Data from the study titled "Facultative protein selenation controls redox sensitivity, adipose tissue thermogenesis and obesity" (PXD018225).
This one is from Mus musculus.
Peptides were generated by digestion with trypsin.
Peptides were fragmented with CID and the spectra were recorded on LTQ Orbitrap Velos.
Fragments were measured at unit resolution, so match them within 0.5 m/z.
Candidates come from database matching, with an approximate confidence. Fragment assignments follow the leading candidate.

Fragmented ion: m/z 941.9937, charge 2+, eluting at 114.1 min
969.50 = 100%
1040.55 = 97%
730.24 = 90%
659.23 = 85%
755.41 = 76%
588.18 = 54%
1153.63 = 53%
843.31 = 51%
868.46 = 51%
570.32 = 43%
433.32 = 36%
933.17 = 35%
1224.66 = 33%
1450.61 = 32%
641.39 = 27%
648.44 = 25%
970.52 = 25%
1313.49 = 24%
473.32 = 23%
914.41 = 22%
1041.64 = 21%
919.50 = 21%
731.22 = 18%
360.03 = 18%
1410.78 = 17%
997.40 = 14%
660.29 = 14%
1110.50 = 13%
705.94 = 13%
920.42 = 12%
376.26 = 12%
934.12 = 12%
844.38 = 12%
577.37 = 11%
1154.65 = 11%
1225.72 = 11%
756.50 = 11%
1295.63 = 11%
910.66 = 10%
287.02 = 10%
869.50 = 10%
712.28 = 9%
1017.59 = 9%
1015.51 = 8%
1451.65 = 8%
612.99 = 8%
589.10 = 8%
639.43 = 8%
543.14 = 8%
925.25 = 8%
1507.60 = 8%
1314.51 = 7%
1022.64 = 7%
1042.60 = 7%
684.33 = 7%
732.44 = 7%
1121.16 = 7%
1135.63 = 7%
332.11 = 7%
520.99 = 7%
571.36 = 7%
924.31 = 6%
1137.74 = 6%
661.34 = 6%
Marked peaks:
a2+	332.11
b2+	360.03
y1+	376.26
y2+	433.32
b3+	473.32
y8++	520.99
y3+	570.32
y3+ isotope	571.36
y9++	577.37
b4+	588.18
b4+ isotope	589.10
y10++	612.99
y11-H2O++	639.43
y4+	641.39
y11++	648.44
b5+	659.23
b5+ isotope	660.29
y12++	705.94
b6-H2O+	712.28
b6+	730.24
b6+ isotope	731.22
y5+	755.41
y5+ isotope	756.50
b7+	843.31
b7+ isotope	844.38
y6+	868.46
y6+ isotope	869.50
b8+	914.41
parent-H2O++	933.17
y7+	969.50
y7+ isotope	970.52
b9-H2O+	997.40
b9+	1015.51
y8-H2O+	1022.64
y8+	1040.55
y8+ isotope	1041.64
b10-H2O+	1110.50
y9-H2O+	1135.63
y9+	1153.63
y9+ isotope	1154.65
y10+	1224.66
y10+ isotope	1225.72
y11+ or b12-H2O+	1295.63
b12+	1313.49
b12+ isotope	1314.51
y12+	1410.78
b13+	1450.61
b13+ isotope	1451.65
b14+	1507.60
Possible sequences:
1. C(+125.05)MLDAALATLNAHGK(+229.16), 99%
Modified residues: N-ethylmaleimide on C1 and a TMT 6/10/11-plex tag on K15 | Molecular formula: C78[13C]4H136N21[15N]O24S2 | Calculated monoisotopic mass: 1881.9644 Da | Precursor error: +4.5 ppm | Explained intensity: 91% | Bond coverage: 13 of 14 | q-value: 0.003 | From protein: Stalled ribosome sensor GCN1 (Gcn1, E9PVA8) | Position in protein: 1275-1289 | Species: Mus musculus